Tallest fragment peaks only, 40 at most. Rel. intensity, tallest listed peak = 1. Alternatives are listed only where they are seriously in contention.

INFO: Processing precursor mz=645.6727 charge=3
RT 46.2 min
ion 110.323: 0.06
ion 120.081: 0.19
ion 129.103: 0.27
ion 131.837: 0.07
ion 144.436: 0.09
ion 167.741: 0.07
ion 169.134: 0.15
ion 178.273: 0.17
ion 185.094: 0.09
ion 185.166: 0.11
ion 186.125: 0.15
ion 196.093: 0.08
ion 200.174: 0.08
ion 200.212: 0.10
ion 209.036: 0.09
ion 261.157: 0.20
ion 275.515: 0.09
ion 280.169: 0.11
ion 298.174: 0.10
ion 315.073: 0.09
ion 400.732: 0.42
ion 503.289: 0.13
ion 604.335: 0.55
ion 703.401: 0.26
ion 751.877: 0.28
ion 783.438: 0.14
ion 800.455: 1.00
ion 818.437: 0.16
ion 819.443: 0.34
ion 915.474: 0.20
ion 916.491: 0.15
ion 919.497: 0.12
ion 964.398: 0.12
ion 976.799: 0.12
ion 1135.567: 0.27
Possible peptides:
1. GKLVESGFTTDPVTIENK	0.99
Molecular formula: C85H139N21O30
Calculated monoisotopic mass: 1933.9997 Da
Precursor mass error: -1.8 ppm
Share of listed intensity explained: 61%
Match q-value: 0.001
Precursor neutral mass: 1933.996 Da
Termini: one end was not made by the enzyme
Residues whose order the peaks leave open: G1-K2, L3-F8, I15-E16, N17-K18
Interpreted peaks: 800.455 [y7], 604.335 [y5], 400.732 [y7++], 1135.567 [b11], 129.103 [y1-H2O], 703.401 [y6], 261.157 [y2], 915.474 [y8], 120.081 [Imm-F], 818.437 [b8], 186.125 [b2], 783.438 [y7-NH3], 503.289 [y4], 919.497 [b9]

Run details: The origin of the sample is Homo sapiens. Recorded for this sample: strain: RPMI8226; material: myeloma cell line immunoprecipitate; genotype: transfected with HA-EZH2 plasmid; treatment: anti-HA immunoprecipitation (bait HA-EZH2); extract: anti-HA immunoprecipitate, SDS-PAGE gel band, trypsin digest. The digest was prepared with trypsin. Run on LTQ Orbitrap, fragmented with HCD.